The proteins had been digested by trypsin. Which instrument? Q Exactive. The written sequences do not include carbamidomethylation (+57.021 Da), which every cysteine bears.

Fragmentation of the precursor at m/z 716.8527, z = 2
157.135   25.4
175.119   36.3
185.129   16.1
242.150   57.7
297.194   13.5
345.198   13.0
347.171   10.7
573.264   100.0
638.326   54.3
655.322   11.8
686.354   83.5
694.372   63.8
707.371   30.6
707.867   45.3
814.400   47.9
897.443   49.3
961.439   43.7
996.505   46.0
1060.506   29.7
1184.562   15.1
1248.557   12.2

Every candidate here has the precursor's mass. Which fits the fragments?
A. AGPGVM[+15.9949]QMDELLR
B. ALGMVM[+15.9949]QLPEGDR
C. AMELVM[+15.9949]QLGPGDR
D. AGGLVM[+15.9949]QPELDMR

B, that is, ALGMVM[+15.9949]QLPEGDR. Counting the matched b and y ions gives 1 for A, 10 for B, 2 for C and 1 for D.

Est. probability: 99%
Annotation:
a2: 157.135
y1: 175.119
b2: 185.129
b3: 242.150
y3: 347.171
y5: 573.264
y6: 686.354
y7: 814.400
y8-CH4SO: 897.443
y8: 961.439
y9: 1060.506
y11: 1248.557